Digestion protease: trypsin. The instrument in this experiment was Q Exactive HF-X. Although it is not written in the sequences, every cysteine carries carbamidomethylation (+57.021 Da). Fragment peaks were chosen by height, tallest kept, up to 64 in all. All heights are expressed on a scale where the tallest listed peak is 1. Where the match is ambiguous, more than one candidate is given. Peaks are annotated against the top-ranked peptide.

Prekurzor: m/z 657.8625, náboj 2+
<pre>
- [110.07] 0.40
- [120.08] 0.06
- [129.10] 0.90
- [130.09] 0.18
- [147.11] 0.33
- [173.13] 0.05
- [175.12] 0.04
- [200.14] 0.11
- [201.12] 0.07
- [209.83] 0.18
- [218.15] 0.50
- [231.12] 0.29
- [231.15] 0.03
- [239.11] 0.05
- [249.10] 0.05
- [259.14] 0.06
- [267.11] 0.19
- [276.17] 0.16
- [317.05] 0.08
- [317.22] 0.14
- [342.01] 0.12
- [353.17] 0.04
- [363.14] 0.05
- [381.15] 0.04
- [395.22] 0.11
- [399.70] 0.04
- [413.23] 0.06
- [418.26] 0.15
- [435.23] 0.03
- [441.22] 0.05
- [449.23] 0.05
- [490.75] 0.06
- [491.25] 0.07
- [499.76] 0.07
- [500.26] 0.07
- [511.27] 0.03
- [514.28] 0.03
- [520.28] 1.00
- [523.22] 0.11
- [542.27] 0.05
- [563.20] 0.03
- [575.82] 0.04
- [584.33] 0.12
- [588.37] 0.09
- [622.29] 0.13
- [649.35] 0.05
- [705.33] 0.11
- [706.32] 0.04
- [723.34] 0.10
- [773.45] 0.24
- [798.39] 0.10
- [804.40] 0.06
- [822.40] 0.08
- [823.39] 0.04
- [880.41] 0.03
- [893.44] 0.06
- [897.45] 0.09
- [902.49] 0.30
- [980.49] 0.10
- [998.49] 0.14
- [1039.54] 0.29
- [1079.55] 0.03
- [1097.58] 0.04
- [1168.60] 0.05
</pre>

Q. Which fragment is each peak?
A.
  147.11 y1 +K
  218.15 y2 +A
  317.22 y3 +V
  418.26 y4 +T
  588.37 y6 +AV
  773.45 y8 +NA
  902.49 y9 +E
  1039.54 y10 +H
  520.28 y10++
  584.33 y11++ +K
  276.17 b2 +FK
  413.23 b3 +H
  542.27 b4 +E
  798.39 b7 +NAA
  399.70 b7++
  897.45 b8 +V
  449.23 b8++
  998.49 b9 +T
  499.76 b9++
  1097.58 b10 +V
  1168.60 b11 +A
  129.10 y1-H2O
  130.09 y1-NH3
  200.14 y2-H2O
  201.12 y2-NH3
  511.27 y10-H2O++
  259.14 b2-NH3
  395.22 b3-H2O
  980.49 b9-H2O
  490.75 b9-H2O++
  491.25 b9-NH3++
  1079.55 b10-H2O
  514.28 a4
  649.35 prec-NH3++
  239.11 HE-CO internal
  249.10 HE-H2O internal
  267.11 HE internal
  363.14 HEN-H2O internal
  381.15 HEN internal
  110.07 imm(H)
  120.08 imm(F)
  500.26 b9++ isotope

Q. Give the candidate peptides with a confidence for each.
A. FKHENAAVTVAK
Probability correct: 99%

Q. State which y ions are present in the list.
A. y1, y2, y3, y4, y6, y8, y9, y10 and y11.

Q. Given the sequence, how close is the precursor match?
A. The error is +1.0 ppm, given a calculated m/z of 657.8619.

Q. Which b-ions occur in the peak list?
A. b2, b3, b4, b7, b8, b9, b10 and b11.

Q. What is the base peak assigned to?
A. The m/z 520.28 peak is y10++, meaning the last 10 residues (HENAAVTVAK), charge 2+.